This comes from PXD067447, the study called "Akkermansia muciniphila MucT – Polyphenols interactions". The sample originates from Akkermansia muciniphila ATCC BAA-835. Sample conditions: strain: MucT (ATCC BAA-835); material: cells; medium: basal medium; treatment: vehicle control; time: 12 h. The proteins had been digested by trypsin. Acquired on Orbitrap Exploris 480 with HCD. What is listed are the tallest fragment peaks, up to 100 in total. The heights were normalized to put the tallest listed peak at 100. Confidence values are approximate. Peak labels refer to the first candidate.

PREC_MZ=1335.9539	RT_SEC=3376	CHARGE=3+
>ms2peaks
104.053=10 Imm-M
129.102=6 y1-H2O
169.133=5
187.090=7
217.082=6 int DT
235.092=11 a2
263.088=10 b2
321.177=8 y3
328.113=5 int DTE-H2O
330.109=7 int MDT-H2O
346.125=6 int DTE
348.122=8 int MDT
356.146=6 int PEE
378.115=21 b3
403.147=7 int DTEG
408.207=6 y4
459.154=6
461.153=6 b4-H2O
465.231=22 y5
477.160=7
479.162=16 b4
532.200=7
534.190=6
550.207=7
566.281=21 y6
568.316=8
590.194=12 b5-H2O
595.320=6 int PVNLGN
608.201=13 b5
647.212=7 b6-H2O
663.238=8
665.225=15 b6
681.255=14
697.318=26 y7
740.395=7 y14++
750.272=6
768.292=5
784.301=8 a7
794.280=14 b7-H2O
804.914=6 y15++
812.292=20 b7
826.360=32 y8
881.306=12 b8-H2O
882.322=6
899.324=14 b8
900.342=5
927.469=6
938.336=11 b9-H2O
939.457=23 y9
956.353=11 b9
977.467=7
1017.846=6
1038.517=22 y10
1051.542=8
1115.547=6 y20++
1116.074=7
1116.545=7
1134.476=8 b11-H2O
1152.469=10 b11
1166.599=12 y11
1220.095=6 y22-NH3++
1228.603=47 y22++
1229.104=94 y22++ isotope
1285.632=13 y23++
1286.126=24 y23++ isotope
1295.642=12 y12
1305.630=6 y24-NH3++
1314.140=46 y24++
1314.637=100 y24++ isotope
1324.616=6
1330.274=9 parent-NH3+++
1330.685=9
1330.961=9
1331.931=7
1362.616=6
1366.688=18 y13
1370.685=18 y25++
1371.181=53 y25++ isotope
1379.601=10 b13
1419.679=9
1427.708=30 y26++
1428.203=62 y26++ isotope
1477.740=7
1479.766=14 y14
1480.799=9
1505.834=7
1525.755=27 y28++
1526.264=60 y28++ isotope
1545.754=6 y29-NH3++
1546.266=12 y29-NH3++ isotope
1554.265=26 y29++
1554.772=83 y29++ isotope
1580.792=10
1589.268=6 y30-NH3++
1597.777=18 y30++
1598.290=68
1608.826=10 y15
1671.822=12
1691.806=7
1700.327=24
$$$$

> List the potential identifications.
MMDTEGFSGPVNLGNPEEFTMLELAEKVIEMTGSSSK, 99%